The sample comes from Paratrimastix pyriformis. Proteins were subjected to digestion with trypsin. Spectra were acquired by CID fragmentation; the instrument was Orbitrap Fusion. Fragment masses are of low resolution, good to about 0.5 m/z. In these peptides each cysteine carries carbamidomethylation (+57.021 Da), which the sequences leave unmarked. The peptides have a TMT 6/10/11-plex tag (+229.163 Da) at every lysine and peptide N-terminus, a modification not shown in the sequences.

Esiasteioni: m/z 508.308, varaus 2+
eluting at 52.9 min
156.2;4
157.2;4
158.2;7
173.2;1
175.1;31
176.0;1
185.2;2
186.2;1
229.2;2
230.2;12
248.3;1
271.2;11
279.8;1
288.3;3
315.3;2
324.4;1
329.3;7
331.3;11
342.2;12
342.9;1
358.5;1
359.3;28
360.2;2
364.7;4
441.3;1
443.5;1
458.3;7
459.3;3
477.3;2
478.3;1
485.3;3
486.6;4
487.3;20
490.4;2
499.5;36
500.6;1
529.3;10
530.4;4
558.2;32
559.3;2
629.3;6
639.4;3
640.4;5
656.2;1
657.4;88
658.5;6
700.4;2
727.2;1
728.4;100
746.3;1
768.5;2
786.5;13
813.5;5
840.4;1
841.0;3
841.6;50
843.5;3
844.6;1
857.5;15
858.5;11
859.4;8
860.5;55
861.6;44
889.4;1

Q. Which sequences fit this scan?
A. EQAVALR
How sure: secure

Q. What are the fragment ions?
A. 158.2 [y1-NH3], 175.1 [y1], 271.2 [y2-NH3], 288.3 [y2], 329.3 [y6++], 331.3 [a1], 342.2 [y3-NH3], 359.3 [y3 or b1], 458.3 [y4], 487.3 [b2], 499.5 [prec-H2O++], 529.3 [y5], 558.2 [b3], 559.3 [b3 iso1], 629.3 [a4], 657.4 [y6], 658.5 [y6 iso1], 728.4 [b5], 813.5 [a6], 841.6 [b6]

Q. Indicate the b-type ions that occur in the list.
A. b2, b3, b5 and b6.

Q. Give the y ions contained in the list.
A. y1, y2, y4, y5 and y6.